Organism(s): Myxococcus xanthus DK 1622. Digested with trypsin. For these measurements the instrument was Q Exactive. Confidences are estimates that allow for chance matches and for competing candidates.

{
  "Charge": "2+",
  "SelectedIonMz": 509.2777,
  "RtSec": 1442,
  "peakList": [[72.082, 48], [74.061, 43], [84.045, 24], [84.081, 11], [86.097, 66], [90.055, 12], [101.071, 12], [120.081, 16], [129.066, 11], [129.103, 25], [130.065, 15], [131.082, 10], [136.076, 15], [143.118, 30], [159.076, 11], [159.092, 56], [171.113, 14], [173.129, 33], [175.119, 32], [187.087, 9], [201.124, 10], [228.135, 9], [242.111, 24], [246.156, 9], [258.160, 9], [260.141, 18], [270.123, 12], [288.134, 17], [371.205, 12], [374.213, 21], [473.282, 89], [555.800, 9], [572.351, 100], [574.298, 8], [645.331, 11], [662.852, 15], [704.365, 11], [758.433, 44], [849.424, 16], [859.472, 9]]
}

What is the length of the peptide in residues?
9 residues long.

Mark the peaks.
{"175.119": "y1", "246.156": "y2", "374.213": "y3", "473.282": "y4", "572.351": "y5", "758.433": "y6", "859.472": "y7", "159.076": "b2", "371.205": "y6-NH3++", "242.111": "b3-H2O", "131.082": "a2", "228.135": "VQ internal", "260.141": "TW-CO internal", "270.123": "TW-H2O internal", "288.134": "TW internal", "72.082": "V immonium", "74.061": "T immonium", "84.045": "Q-NH3 immonium", "101.071": "Q immonium", "159.092": "W immonium"}

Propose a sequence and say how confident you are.
ASTWVVQAR, 0.99

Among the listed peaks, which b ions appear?
b2.

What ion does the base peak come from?
m/z 572.351 is labelled y5, which refers to the last 5 residues (VVQAR), charge 1+.

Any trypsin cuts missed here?
Count: 0.

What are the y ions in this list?
y1, y2, y3, y4, y5, y6 and y7.